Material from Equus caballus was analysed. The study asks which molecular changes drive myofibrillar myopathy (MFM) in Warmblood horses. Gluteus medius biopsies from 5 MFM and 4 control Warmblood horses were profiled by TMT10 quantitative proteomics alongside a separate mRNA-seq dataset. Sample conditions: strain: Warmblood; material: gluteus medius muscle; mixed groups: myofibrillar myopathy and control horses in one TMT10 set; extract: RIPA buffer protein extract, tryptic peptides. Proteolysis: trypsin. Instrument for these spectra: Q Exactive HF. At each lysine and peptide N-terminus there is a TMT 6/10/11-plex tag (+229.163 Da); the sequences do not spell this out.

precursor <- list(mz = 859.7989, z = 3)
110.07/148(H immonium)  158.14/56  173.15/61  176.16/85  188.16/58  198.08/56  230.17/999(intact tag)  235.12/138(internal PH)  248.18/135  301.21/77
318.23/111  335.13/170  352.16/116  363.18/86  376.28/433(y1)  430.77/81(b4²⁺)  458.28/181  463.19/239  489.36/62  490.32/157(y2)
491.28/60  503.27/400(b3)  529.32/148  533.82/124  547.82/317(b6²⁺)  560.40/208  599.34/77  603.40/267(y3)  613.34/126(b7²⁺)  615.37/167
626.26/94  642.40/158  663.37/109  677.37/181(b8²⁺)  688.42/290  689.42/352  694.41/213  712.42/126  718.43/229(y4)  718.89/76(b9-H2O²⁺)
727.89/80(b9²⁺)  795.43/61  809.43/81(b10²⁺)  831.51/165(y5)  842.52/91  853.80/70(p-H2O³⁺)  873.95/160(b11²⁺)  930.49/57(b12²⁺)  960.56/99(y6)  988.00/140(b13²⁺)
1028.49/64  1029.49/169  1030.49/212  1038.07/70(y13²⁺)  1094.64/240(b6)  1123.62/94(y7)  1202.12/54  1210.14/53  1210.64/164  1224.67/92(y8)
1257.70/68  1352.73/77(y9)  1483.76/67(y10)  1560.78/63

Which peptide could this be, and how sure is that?
TGDKPHMQTYEIDLNK 0.99

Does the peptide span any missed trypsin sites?
Zero missed sites.